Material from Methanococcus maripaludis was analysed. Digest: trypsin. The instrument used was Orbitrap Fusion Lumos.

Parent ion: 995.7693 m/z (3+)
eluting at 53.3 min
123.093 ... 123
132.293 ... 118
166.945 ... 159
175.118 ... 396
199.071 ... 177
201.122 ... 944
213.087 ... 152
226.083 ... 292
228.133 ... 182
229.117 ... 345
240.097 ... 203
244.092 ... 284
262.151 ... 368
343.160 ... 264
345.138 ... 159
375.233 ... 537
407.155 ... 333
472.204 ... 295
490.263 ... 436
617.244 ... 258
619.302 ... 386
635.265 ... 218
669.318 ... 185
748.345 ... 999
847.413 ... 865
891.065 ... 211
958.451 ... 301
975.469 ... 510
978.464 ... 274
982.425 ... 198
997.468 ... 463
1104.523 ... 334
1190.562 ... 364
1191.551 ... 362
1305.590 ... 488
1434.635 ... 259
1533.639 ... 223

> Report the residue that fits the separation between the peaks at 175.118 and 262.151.
Measured gap 87.033 versus residue mass 87.032: a match to serine (S).

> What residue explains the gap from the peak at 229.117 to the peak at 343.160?
With a residue mass of 114.043, asparagine (N) matches the gap of 114.043.

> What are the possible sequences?
DINEYLEKDDSETENSQQVEEDISR
Confidence: confident, 99%
Next best: none in contention

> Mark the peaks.
748.35 → b6
201.12 → a2
847.41 → y7
375.23 → y3
975.47 → y8
490.26 → y4
175.12 → y1
619.30 → y5
262.15 → y2
1190.56 → y10
229.12 → b2
407.16 → internal NEY
958.45 → y8-NH3
472.20 → b4
226.08 → internal NE-H2O
244.09 → internal NE
343.16 → b3
635.27 → b5
228.13 → internal IN
345.14 → internal TEN

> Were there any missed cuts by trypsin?
1, after K8.

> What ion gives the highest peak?
The signal at m/z 748.345 is annotated b6: the first 6 residues (DINEYL), charge 1+.

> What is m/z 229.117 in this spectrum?
m/z 229.117 is identified as b2, representing the first 2 residues (DI), charge 1+.

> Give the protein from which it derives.
Uncharacterized protein (HNP86_000739, A0A7J9NSG7), residues 256 to 280 (shared; other genes: 1).